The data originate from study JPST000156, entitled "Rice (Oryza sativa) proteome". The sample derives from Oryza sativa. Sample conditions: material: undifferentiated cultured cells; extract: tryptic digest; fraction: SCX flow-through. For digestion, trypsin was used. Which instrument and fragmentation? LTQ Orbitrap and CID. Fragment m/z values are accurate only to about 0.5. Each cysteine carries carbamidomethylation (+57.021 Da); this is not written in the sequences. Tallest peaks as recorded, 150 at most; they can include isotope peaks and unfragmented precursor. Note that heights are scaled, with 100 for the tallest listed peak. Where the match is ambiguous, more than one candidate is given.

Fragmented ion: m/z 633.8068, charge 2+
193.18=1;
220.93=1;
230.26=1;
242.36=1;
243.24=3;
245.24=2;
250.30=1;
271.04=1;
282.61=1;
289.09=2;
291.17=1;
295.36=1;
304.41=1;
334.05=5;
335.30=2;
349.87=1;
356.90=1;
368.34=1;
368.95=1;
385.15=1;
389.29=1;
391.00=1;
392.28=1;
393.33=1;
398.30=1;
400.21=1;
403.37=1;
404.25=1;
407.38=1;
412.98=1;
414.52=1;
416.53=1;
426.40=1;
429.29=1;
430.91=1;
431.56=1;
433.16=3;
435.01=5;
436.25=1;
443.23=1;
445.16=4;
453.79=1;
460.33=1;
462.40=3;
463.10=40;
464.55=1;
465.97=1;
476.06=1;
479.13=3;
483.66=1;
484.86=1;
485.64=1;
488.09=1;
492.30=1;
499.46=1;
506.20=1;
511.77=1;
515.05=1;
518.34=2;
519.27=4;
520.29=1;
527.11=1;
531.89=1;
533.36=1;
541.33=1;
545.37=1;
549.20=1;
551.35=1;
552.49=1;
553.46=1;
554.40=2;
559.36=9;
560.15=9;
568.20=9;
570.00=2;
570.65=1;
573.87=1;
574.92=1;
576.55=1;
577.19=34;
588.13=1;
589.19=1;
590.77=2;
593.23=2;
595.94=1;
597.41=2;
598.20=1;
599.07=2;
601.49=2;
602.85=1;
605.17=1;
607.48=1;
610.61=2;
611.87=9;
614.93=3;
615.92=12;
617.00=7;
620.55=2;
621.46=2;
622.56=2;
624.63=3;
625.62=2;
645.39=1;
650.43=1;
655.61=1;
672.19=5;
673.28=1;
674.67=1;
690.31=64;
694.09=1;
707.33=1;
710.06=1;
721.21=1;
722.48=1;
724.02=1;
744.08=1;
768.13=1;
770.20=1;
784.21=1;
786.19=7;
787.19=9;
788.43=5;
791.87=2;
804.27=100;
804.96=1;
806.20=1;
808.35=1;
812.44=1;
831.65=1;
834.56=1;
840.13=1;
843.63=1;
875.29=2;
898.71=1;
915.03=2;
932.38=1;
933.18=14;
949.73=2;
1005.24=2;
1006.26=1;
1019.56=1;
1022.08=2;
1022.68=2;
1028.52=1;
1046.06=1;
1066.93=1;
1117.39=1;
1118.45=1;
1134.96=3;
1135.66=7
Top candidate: GYIENPNSM(ox)LL - very strong, 99%
Mods: oxidation on M9 | Formula: C55H87N13O19S | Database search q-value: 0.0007 | Protein: Acetyltransferase component of pyruvate dehydrogenase complex (Os02g0105200, B9F1Q4) | Location: 538-548
Fragment annotation: 245.24 = y2; 334.05 = b3; 435.01 = a4; 445.16 = b4-H2O; 463.10 = b4; 479.13 = y4; 560.15 = b5-NH3; 577.19 = b5; 624.63 = precursor-H2O^2+; 672.19 = y6-H2O; 673.28 = y6-H2O isotope; 690.31 = y6; 786.19 = y7-H2O; 787.19 = y7-NH3; 804.27 = y7; 933.18 = y8; 1005.24 = b9-NH3; 1006.26 = b9-NH3 isotope